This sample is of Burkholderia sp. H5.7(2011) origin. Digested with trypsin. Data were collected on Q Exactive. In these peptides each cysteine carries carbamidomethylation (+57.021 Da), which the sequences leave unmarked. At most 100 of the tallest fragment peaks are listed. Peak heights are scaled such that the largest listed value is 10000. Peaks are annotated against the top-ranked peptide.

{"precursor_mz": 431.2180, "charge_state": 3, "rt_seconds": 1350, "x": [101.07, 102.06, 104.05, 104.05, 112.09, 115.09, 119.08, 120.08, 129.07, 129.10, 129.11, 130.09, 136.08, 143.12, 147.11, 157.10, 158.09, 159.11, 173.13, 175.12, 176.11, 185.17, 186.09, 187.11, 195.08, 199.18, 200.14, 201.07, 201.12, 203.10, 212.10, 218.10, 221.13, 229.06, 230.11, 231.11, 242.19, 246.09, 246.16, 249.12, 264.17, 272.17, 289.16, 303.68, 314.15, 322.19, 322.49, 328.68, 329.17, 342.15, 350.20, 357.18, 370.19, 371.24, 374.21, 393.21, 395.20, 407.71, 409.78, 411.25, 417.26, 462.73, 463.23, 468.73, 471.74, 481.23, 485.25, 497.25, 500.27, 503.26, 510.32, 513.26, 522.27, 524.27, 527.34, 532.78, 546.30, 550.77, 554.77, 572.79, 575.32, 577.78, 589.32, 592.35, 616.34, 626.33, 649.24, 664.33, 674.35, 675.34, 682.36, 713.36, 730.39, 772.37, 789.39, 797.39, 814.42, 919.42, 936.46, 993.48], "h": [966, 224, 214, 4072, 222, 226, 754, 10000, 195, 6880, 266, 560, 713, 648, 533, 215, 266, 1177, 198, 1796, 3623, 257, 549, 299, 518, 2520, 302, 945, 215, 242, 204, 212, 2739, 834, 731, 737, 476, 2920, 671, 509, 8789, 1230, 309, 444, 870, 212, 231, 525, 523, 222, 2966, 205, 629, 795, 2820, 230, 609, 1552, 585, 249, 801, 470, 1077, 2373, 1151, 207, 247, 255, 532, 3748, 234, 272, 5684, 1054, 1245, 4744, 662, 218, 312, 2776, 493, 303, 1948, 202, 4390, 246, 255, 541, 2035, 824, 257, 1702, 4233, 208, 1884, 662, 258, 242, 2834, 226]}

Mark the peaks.
101.07 (immonium Q); 112.09 (immonium R-17); 120.08 (immonium F); 129.11 (immonium R); 158.09 (y1-17); 175.12 (y1); 221.13 (a2); 231.11 (b2-18); 249.12 (b2); 264.17 (y4^2); 272.17 (y2); 350.20 (y6^2); 407.71 (y7^2); 411.25 (y3-17); 462.73 (y8-18^2); 463.23 (y8-17^2); 471.74 (y8^2); 510.32 (y4-17); 513.26 (y9-18^2); 522.27 (y9^2); 527.34 (y4); 572.79 (y10^2); 682.36 (y6-17); 797.39 (y7-17); 814.42 (y7)

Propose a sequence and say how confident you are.
FTTQDGDVRPR
Match probability: 0.99
Runners-up: none
Likely co-fragmented peptide: ILKFDQEKNR/3 at m/z 430.91, with 289.16 (y2); 417.26 (y3); 546.30 (y4); 789.39 (y6); 936.46 (y7)